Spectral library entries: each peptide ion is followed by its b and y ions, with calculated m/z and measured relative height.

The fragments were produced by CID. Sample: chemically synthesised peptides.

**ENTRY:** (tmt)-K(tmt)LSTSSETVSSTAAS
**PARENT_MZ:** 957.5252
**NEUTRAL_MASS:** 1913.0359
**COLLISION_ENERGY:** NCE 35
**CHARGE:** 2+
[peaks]
| 523.236 | 1 | [y6]
| 587.428 | 5 | [b1]
| 596.353 | 7 | [b7++]
| 646.877 | 18 | [b8++]
| 696.411 | 21 | [b9++]
| 700.512 | 3 | [b2]
| 739.927 | 19 | [b10++]
| 783.443 | 14 | [b11++]
| 787.544 | 2 | [b3]
| 833.967 | 25 | [b12++]
| 852.395 | 5 | [y9]
| 869.485 | 51 | [b13++]
| 888.592 | 2 | [b4]
| 905.004 | 100 | [b14++]
| 939.427 | 10 | [y10]
| 975.624 | 1 | [b5]
| 1062.656 | 2 | [b6]
| 1191.698 | 6 | [b7]
| 1292.746 | 5 | [b8]
| 1391.815 | 11 | [b9]
| 1478.847 | 3 | [b10]
| 1565.879 | 1 | [b11]

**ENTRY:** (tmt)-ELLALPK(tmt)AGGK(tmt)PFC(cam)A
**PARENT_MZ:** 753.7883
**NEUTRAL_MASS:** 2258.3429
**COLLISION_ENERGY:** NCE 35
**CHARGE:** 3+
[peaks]
| 250.086 | 3 | [y2]
| 359.213 | 25 | [b1]
| 472.297 | 33 | [b2]
| 494.207 | 14 | [y4]
| 518.776 | 1 | [y8++]
| 585.381 | 40 | [b3]
| 612.410 | 37 | [b7++]
| 647.929 | 33 | [b8++]
| 656.418 | 78 | [b4]
| 676.439 | 18 | [b9++]
| 697.405 | 5 | [y9++]
| 704.950 | 10 | [b10++]
| 745.931 | 100 | [y10++]
| 769.502 | 67 | [b5]
| 802.473 | 32 | [y11++]
| 837.992 | 55 | [y12++]
| 851.465 | 5 | [y5]
| 866.555 | 1 | [b6]
| 883.579 | 38 | [b11++]
| 894.534 | 46 | [y13++]
| 908.486 | 8 | [y6]
| 951.076 | 53 | [y14++]
| 965.508 | 28 | [y7]
| 1005.640 | 1 | [b13++]
| 1036.545 | 25 | [y8]
| 1223.813 | 1 | [b7]
| 1294.850 | 2 | [b8]
| 1351.871 | 4 | [b9]
| 1393.803 | 2 | [y9]
| 1490.855 | 15 | [y10]
| 1603.939 | 2 | [y11]

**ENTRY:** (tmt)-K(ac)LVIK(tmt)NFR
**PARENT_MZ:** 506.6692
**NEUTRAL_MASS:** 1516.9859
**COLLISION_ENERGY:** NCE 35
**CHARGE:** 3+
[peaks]
| 175.119 | 25 | [y1]
| 200.642 | 3 | [b1++]
| 257.184 | 3 | [b2++]
| 306.718 | 5 | [b3++]
| 322.187 | 10 | [y2]
| 397.248 | 8 | [y4++]
| 400.276 | 59 | [b1]
| 436.230 | 10 | [y3]
| 453.790 | 15 | [y5++]
| 513.360 | 44 | [b2]
| 541.889 | 82 | [b5++]
| 559.866 | 51 | [y7++]
| 598.910 | 100 | [b6++]
| 612.428 | 49 | [b3]
| 672.444 | 92 | [b7++]
| 725.512 | 13 | [b4]
| 793.488 | 6 | [y4]
| 906.572 | 6 | [y5]
| 1005.641 | 4 | [y6]
| 1118.725 | 6 | [y7]

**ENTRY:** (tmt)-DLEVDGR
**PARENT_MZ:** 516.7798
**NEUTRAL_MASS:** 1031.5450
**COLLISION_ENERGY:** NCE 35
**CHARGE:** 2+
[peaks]
| 175.119 | 1 | [y1]
| 232.140 | 63 | [y2]
| 345.197 | 5 | [b1]
| 446.236 | 6 | [y4]
| 458.281 | 3 | [b2]
| 587.324 | 11 | [b3]
| 686.392 | 4 | [b4]
| 688.362 | 5 | [y6]
| 801.419 | 100 | [b5]
| 858.441 | 3 | [b6]

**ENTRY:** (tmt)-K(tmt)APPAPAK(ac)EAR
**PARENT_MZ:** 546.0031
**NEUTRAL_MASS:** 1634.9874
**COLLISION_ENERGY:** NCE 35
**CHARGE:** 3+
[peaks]
| 175.119 | 5 | [y1]
| 188.103 | 1 | [y3++]
| 246.156 | 24 | [y2]
| 294.218 | 12 | [b1++]
| 329.736 | 28 | [b2++]
| 357.201 | 8 | [y6++]
| 375.199 | 3 | [y3]
| 378.263 | 14 | [b3++]
| 392.719 | 2 | [y7++]
| 426.789 | 1 | [b4++]
| 441.246 | 3 | [y8++]
| 462.308 | 22 | [b5++]
| 489.772 | 22 | [y9++]
| 510.834 | 6 | [b6++]
| 525.291 | 100 | [y10++]
| 587.428 | 11 | [b1]
| 616.341 | 2 | [y5]
| 631.405 | 21 | [b8++]
| 658.465 | 15 | [b2]
| 695.927 | 64 | [b9++]
| 713.394 | 20 | [y6]
| 731.445 | 14 | [b10++]
| 755.518 | 2 | [b3]
| 784.431 | 4 | [y7]
| 881.484 | 13 | [y8]
| 923.608 | 7 | [b5]
| 978.537 | 16 | [y9]
| 1049.574 | 3 | [y10]

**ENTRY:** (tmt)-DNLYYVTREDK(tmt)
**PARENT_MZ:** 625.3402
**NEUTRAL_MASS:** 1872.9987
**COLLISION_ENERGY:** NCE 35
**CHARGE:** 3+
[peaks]
| 345.197 | 16 | [b1]
| 376.276 | 56 | [y1]
| 388.727 | 1 | [y4++]
| 439.251 | 3 | [y5++]
| 459.240 | 9 | [b2]
| 488.785 | 4 | [y6++]
| 491.303 | 17 | [y2]
| 570.317 | 9 | [y7++]
| 572.324 | 54 | [b3]
| 620.345 | 3 | [y3]
| 651.848 | 11 | [y8++]
| 692.359 | 7 | [b9++]
| 708.390 | 13 | [y9++]
| 735.387 | 33 | [b4]
| 749.872 | 100 | [b10++]
| 765.412 | 57 | [y10++]
| 877.494 | 1 | [y5]
| 898.451 | 29 | [b5]
| 997.519 | 10 | [b6]
| 1098.567 | 3 | [b7]
| 1139.626 | 1 | [y7]

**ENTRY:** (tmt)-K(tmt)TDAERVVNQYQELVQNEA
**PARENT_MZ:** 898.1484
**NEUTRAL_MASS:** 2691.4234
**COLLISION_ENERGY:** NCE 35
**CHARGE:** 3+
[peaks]
| 333.140 | 1 | [y3]
| 402.255 | 8 | [b3++]
| 461.199 | 4 | [y4]
| 560.267 | 2 | [y5]
| 580.345 | 3 | [b6++]
| 629.880 | 1 | [b7++]
| 679.414 | 9 | [b8++]
| 736.435 | 8 | [b9++]
| 800.465 | 10 | [b10++]
| 802.394 | 2 | [y7]
| 803.503 | 5 | [b3]
| 845.431 | 1 | [y14++]
| 874.540 | 2 | [b4]
| 881.996 | 5 | [b11++]
| 930.453 | 1 | [y8]
| 946.026 | 21 | [b12++]
| 1003.582 | 2 | [b5]
| 1010.547 | 36 | [b13++]
| 1053.509 | 3 | [y18++]
| 1067.089 | 63 | [b14++]
| 1093.516 | 1 | [y9]
| 1116.623 | 100 | [b15++]
| 1180.652 | 40 | [b16++]
| 1237.674 | 7 | [b17++]

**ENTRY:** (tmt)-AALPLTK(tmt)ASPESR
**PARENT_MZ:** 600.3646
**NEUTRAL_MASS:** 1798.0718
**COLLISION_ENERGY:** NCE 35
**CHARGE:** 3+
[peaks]
| 175.119 | 1 | [y1]
| 244.627 | 2 | [y4++]
| 262.151 | 42 | [y2]
| 301.207 | 7 | [b1]
| 372.244 | 16 | [b2]
| 485.328 | 29 | [b3]
| 488.246 | 5 | [y4]
| 502.290 | 4 | [y7++]
| 552.814 | 5 | [y8++]
| 575.278 | 5 | [y5]
| 577.389 | 12 | [b7++]
| 582.381 | 1 | [b4]
| 612.908 | 14 | [b8++]
| 646.315 | 6 | [y6]
| 656.424 | 31 | [b9++]
| 657.883 | 23 | [y10++]
| 695.465 | 4 | [b5]
| 704.950 | 1 | [b10++]
| 714.425 | 7 | [y11++]
| 749.943 | 8 | [y12++]
| 769.471 | 100 | [b11++]
| 796.513 | 1 | [b6]
| 812.987 | 11 | [b12++]
| 1003.573 | 1 | [y7]
| 1104.621 | 1 | [y8]
| 1314.758 | 3 | [y10]

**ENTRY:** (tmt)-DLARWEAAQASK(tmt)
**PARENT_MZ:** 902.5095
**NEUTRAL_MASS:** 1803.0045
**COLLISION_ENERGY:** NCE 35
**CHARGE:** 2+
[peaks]
| 345.197 | 5 | [b1]
| 376.276 | 8 | [y1]
| 458.281 | 2 | [b2]
| 463.308 | 4 | [y2]
| 529.318 | 1 | [b3]
| 534.345 | 4 | [y3]
| 536.293 | 2 | [b7++]
| 635.841 | 1 | [b9++]
| 638.354 | 2 | [y9++]
| 662.403 | 3 | [y4]
| 671.359 | 1 | [b10++]
| 673.873 | 2 | [y10++]
| 685.419 | 4 | [b4]
| 730.415 | 100 | [y11++]
| 733.441 | 5 | [y5]
| 804.478 | 12 | [y6]
| 871.499 | 26 | [b5]
| 933.520 | 3 | [y7]
| 1000.541 | 9 | [b6]
| 1071.578 | 2 | [b7]
| 1119.600 | 8 | [y8]
| 1142.616 | 3 | [b8]
| 1270.674 | 4 | [b9]
| 1275.701 | 2 | [y9]
| 1341.711 | 4 | [b10]
| 1346.738 | 2 | [y10]
| 1428.743 | 4 | [b11]
| 1459.822 | 3 | [y11]

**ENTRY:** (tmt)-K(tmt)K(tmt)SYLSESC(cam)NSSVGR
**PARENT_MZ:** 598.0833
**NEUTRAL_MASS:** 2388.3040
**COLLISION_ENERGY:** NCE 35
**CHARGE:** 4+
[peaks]
| 175.119 | 2 | [y1]
| 232.140 | 4 | [y2]
| 294.218 | 2 | [b1++]
| 315.567 | 4 | [b2+++]
| 331.209 | 7 | [y3]
| 344.578 | 4 | [b3+++]
| 390.177 | 17 | [y7++]
| 418.241 | 23 | [y4]
| 433.693 | 2 | [y8++]
| 436.627 | 33 | [b5+++]
| 465.637 | 30 | [b6+++]
| 472.847 | 2 | [b2++]
| 505.273 | 38 | [y5]
| 508.652 | 100 | [b7+++]
| 516.363 | 4 | [b3++]
| 537.662 | 78 | [b8+++]
| 587.428 | 3 | [b1]
| 591.006 | 12 | [b9+++]
| 601.635 | 1 | [y14+++]
| 619.316 | 48 | [y6]
| 629.020 | 65 | [b10+++]
| 654.436 | 12 | [b5++]
| 658.031 | 20 | [b11+++]
| 687.041 | 7 | [b12+++]
| 697.952 | 17 | [b6++]
| 720.064 | 2 | [b13+++]
| 723.320 | 1 | [y13++]
| 739.071 | 29 | [b14+++]
| 762.474 | 55 | [b7++]
| 779.346 | 23 | [y7]
| 805.990 | 33 | [b8++]
| 866.378 | 20 | [y8]
| 886.005 | 12 | [b9++]
| 943.026 | 5 | [b10++]
| 995.421 | 4 | [y9]
| 1030.058 | 4 | [b12++]
| 1031.718 | 2 | [b3]
| 1082.453 | 6 | [y10]
| 1195.537 | 2 | [y11]

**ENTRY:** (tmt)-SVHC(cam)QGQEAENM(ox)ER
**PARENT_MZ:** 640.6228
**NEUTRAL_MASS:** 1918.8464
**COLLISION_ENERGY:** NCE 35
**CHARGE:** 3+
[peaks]
| 277.168 | 6 | [b3++]
| 304.162 | 3 | [y2]
| 357.184 | 14 | [b4++]
| 416.271 | 19 | [b2]
| 421.213 | 39 | [b5++]
| 449.724 | 25 | [b6++]
| 451.197 | 6 | [y3]
| 513.753 | 47 | [b7++]
| 553.330 | 56 | [b3]
| 565.240 | 22 | [y4]
| 578.274 | 58 | [b8++]
| 604.254 | 11 | [y10++]
| 613.793 | 100 | [b9++]
| 678.314 | 22 | [b10++]
| 684.269 | 19 | [y11++]
| 694.282 | 17 | [y5]
| 713.360 | 11 | [b4]
| 735.336 | 8 | [b11++]
| 752.799 | 6 | [y12++]
| 765.320 | 39 | [y6]
| 808.853 | 6 | [b12++]
| 841.419 | 6 | [b5]
| 873.375 | 8 | [b13++]
| 894.362 | 28 | [y7]
| 898.440 | 6 | [b6]
| 1022.421 | 8 | [y8]
| 1079.442 | 25 | [y9]
| 1207.501 | 6 | [y10]

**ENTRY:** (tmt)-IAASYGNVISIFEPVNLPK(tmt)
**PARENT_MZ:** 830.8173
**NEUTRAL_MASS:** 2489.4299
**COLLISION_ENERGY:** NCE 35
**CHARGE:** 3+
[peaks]
| 343.254 | 4 | [b1]
| 376.276 | 20 | [y1]
| 414.291 | 2 | [b2]
| 448.792 | 18 | [y6++]
| 473.328 | 100 | [y2]
| 485.328 | 2 | [b3]
| 513.313 | 4 | [y7++]
| 572.361 | 4 | [b4]
| 586.413 | 16 | [y3]
| 643.390 | 4 | [y9++]
| 686.906 | 8 | [y10++]
| 700.456 | 16 | [y4]
| 735.424 | 6 | [b5]
| 743.448 | 4 | [y11++]
| 792.445 | 6 | [b6]
| 792.982 | 8 | [y12++]
| 799.524 | 16 | [y5]
| 850.003 | 2 | [y13++]
| 896.577 | 60 | [y6]
| 906.488 | 4 | [b7]
| 1005.557 | 8 | [b8]
| 1025.619 | 16 | [y7]
| 1074.599 | 4 | [y18++]
| 1118.641 | 14 | [b9]
| 1172.688 | 20 | [y8]
| 1205.673 | 4 | [b10]
| 1285.772 | 6 | [y9]
| 1318.757 | 8 | [b11]
| 1372.804 | 2 | [y10]
| 1465.825 | 4 | [b12]
| 1594.868 | 14 | [b13]

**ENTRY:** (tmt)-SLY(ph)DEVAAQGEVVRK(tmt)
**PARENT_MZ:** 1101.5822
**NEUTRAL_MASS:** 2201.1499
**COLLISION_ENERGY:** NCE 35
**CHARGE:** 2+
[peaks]
| 376.276 | 19 | [y1]
| 430.286 | 4 | [b2]
| 522.822 | 1 | [y7++]
| 532.377 | 6 | [y2]
| 593.859 | 3 | [y9++]
| 631.445 | 4 | [y3]
| 673.316 | 5 | [b3]
| 707.914 | 26 | [y11++]
| 730.514 | 11 | [y4]
| 765.428 | 2 | [y12++]
| 788.343 | 38 | [b4]
| 859.556 | 4 | [y5]
| 886.943 | 24 | [y13++]
| 913.948 | 100 | [b14++]
| 916.578 | 25 | [y6]
| 917.385 | 25 | [b5]
| 943.485 | 6 | [y14++]
| 1016.454 | 23 | [b6]
| 1044.636 | 44 | [y7]
| 1087.491 | 12 | [b7]
| 1115.673 | 14 | [y8]
| 1158.528 | 37 | [b8]
| 1186.711 | 20 | [y9]
| 1285.779 | 13 | [y10]
| 1286.587 | 15 | [b9]
| 1343.608 | 2 | [b10]
| 1414.822 | 48 | [y11]
| 1472.651 | 7 | [b11]
| 1529.849 | 3 | [y12]
| 1571.719 | 2 | [b12]
| 1670.788 | 5 | [b13]
| 1772.878 | 1 | [y13]
| 1826.889 | 12 | [b14]
| 1885.962 | 1 | [y14]